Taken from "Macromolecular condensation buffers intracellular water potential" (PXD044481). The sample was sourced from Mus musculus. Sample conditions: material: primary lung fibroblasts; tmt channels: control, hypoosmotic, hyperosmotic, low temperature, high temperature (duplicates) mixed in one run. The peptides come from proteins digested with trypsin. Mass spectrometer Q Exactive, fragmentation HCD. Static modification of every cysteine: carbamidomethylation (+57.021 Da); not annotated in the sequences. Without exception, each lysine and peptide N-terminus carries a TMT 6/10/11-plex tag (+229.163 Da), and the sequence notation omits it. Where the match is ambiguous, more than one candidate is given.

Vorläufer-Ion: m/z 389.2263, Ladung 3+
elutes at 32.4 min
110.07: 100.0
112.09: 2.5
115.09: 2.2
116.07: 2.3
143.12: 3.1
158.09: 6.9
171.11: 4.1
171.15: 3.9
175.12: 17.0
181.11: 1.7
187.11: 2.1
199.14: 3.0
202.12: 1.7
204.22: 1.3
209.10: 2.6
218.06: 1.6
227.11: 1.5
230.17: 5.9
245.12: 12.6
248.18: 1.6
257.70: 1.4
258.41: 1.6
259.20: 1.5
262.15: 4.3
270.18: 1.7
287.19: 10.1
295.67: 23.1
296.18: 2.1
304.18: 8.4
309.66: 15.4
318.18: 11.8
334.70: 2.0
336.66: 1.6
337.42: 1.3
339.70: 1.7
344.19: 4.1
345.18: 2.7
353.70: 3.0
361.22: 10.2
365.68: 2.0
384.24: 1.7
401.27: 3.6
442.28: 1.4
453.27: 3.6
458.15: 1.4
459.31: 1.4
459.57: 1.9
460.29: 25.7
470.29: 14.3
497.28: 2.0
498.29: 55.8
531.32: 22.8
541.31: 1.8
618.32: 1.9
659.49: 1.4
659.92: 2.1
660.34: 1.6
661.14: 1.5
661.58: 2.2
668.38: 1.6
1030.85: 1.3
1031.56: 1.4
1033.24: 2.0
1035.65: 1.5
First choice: GPNHAVVSR (0.99)
Modified residues: only the fixed ones | Chemical formula: C47[13C]4H85N16[15N]O14 | Species: Bos taurus | Residues the ladder does not order: none
Peak labels: 110.07 (immonium H), 112.09 (immonium R-NH3), 143.12 (int. AV-CO), 158.09 (y1-NH3), 171.11 (int. AV), 171.15 (int. VV-CO), 175.12 (y1), 181.11 (int. HA-CO), 187.11 (int. VS), 199.14 (int. VV), 209.10 (int. HA), 230.17 (intact tag), 245.12 (y2-NH3), 259.20 (a1), 262.15 (y2), 270.18 (int. AVV), 287.19 (b1), 309.66 (b4-NH3(2+)), 318.18 (b4(2+)), 334.70 (y6(2+)), 344.19 (y3-NH3), 345.18 (b5-NH3(2+)), 353.70 (b5(2+)), 361.22 (y3), 384.24 (b2), 442.28 (y4-H2O), 460.29 (y4), 470.29 (a3), 498.29 (b3), 531.32 (y5), 618.32 (b4-NH3), 668.38 (y6)